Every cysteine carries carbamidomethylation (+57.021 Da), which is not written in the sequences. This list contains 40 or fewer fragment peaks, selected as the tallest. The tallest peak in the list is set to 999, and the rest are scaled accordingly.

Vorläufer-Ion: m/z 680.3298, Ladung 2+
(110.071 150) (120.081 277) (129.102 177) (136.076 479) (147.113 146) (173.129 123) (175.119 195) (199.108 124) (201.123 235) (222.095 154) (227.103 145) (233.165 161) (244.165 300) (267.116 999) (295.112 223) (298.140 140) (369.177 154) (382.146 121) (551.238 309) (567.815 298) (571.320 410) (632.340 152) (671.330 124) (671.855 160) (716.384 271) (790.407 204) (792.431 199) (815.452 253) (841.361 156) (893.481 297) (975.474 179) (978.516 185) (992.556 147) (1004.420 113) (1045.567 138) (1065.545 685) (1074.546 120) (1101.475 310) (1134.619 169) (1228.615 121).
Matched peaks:
| m/z | ion |
|---|---|
| 147.113 | y1+ |
| 244.165 | y2+ |
| 716.384 | y6+ |
| 815.452 | y7+ |
| 978.516 | y8+ |
| 1065.545 | y9+ |
| 1228.615 | y10+ |
| 295.112 | b2+ |
| 382.146 | b3+ |
| 129.102 | y1-H2O+ |
| 267.116 | a2+ |
| 671.330 | parent-H2O++ |
| 173.129 | internal-VT-CO |
| 201.123 | internal-VT |
| 136.076 | Imm-Y |
Peptide: MYSYVTEELPK (99%)
Modified residues: none; Precursor error: +1.6 ppm; Explained intensity: 48%; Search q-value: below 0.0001; Order taken from the database: T6-L9

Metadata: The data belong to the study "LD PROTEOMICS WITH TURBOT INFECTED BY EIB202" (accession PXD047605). The biological source of the sample is Scophthalmus maximus. Conditions of this sample: material: liver lipid droplets; time: 48 hours post-injection; treatment: PBS injection (control). Peptides were generated by digestion with trypsin. Spectra were acquired by HCD fragmentation; the instrument was Q Exactive HF.